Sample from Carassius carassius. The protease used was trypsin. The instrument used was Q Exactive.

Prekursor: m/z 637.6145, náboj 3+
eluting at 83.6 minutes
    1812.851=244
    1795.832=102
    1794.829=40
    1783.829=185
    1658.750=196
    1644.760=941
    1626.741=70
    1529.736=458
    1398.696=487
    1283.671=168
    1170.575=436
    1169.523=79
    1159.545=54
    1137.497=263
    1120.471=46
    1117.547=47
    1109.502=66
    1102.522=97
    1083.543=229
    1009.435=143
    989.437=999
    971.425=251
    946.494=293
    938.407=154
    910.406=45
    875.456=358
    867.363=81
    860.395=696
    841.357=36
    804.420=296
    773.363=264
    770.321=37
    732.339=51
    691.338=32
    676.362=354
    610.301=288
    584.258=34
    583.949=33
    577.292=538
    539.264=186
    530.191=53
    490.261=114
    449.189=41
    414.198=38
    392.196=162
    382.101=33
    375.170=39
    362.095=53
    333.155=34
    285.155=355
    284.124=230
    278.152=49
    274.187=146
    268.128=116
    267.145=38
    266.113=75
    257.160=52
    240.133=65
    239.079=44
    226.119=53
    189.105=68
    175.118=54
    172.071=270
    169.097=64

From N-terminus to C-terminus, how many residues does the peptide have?
Its length is 17 residues.

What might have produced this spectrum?
1. S[Phospho]VDMDISHAAQVSSEVR	very strong

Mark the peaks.
- 175.118: y(1) +R
- 274.187: y(2) +V
- 490.261: y(4) +SE
- 577.292: y(5) +S
- 676.362: y(6) +V
- 804.420: y(7) +Q
- 875.456: y(8) +A
- 946.494: y(9) +A
- 1083.543: y(10) +H
- 1170.575: y(11) +S
- 1283.671: y(12) +I
- 1398.696: y(13) +D
- 1529.736: y(14) +M
- 1644.760: y(15) +D
- 382.101: b(3) +S[Phospho]VD
- 257.160: y(2)-NH3
- 691.338: y(13)-NH3 2+
- 1626.741: y(15)-H2O
- 169.097: b(2)-H3PO4
- 284.124: b(3)-H3PO4
- 530.191: b(5)-H3PO4
- 867.363: b(8)-H3PO4
- 938.407: b(9)-H3PO4
- 1009.435: b(10)-H3PO4
- 1137.497: b(11)-H3PO4
- 239.079: a(2)

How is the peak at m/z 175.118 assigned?
m/z 175.118 = y(1); the last residue (R), charge 1+.

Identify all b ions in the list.
b3.

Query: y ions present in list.
y1, y2, y4, y5, y6, y7, y8, y9, y10, y11, y12, y13, y14 and y15.